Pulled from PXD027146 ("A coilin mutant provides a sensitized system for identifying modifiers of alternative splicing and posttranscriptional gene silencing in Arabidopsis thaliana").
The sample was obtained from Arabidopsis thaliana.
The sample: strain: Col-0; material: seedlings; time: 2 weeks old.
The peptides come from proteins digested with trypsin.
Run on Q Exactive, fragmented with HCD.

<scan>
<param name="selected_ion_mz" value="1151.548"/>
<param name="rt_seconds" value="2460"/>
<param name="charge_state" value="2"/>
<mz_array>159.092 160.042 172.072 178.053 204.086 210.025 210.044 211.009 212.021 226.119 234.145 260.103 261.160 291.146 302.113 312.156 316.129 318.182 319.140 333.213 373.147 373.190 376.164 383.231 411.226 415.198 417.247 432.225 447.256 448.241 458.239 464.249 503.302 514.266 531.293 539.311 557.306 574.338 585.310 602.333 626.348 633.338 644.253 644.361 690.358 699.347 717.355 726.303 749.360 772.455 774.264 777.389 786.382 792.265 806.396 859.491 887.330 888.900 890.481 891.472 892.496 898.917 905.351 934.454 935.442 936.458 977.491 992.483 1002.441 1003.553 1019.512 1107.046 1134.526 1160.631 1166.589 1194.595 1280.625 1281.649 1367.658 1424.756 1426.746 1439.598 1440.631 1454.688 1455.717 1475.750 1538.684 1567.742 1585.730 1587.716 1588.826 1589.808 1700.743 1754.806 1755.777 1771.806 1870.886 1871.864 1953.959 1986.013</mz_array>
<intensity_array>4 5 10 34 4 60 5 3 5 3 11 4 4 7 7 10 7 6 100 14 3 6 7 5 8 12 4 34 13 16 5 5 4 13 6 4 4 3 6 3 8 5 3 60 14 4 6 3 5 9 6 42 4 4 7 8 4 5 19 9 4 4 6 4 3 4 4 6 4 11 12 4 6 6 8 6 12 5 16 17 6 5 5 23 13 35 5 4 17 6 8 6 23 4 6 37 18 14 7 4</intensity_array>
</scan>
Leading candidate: NGFLVADMSSNFC[Carbamidomethyl]SKPVDVSK, probability 99%
PTMs: carbamidomethylation on C13; Formula: C99H156N26O33S2; Calculated monoisotopic mass: 2301.0770 Da; Intensity explained: 52%; Bond coverage: 18 of 20; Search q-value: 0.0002; Precursor neutral mass: 2301.081 Da
Fragment ions:
y2: 234.145
y3: 333.213
y4: 448.241
y6: 644.361
y7: 772.455
y8: 859.491
y9: 1019.512
y10: 1166.589
y11: 1280.625
y12: 1367.658
y13: 1454.688
y14: 1585.730
y15: 1700.743
y16: 1771.806
y17: 1870.886
y18++: 992.483
b2: 172.072
b3: 319.140
b4: 432.225
b5: 531.293
b6: 602.333
b7: 717.355
b9: 935.442
b16: 1755.777
y6-H2O: 626.348
y14-H2O: 1567.742
b3-NH3: 302.113
b4-NH3: 415.198
b5-NH3: 514.266
b6-NH3: 585.310
b7-H2O: 699.347
a3: 291.146
a6: 574.338
int(FL): 261.160
int(PVD): 312.156
int(GFL): 318.182
int(C[Carbamidomethyl]SK): 376.164
int(PVDV): 411.226
int(GFLV): 417.247